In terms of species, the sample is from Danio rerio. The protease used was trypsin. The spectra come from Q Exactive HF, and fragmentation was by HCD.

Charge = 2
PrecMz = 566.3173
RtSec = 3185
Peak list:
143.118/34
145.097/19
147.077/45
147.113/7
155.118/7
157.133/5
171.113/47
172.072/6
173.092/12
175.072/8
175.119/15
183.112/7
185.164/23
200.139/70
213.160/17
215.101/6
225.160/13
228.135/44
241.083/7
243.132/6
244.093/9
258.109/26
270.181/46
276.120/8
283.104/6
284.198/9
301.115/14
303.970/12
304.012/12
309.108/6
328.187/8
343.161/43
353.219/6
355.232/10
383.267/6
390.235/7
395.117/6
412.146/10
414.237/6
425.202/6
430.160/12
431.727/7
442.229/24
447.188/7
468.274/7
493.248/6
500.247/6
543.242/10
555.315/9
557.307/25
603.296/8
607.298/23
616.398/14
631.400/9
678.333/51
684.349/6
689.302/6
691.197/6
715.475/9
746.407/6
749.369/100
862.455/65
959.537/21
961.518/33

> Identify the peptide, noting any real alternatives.
AVVLAANNFGR
Probability: 99%

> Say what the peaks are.
y1 at 175.119; y4 at 493.248; y5 at 607.298; y6 at 678.333; y7 at 749.369; y8 at 862.455; y8²⁺ at 431.727; y9 at 961.518; b2 at 171.113; b3 at 270.181; b4 at 383.267; a2 at 143.118; parent-H2O²⁺ at 557.307; int(VL-CO) at 185.164; int(VL) at 213.160; int(VLA) at 284.198; int(VLAA) at 355.232

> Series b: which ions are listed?
b2, b3 and b4.

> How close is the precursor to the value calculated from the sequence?
Calculation gives m/z 566.3171, hence an error of +0.4 ppm.

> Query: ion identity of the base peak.
Peak m/z 749.369 -> y7: the last 7 residues (AANNFGR), charge 1+.

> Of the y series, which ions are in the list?
y1, y4, y5, y6, y7, y8 and y9.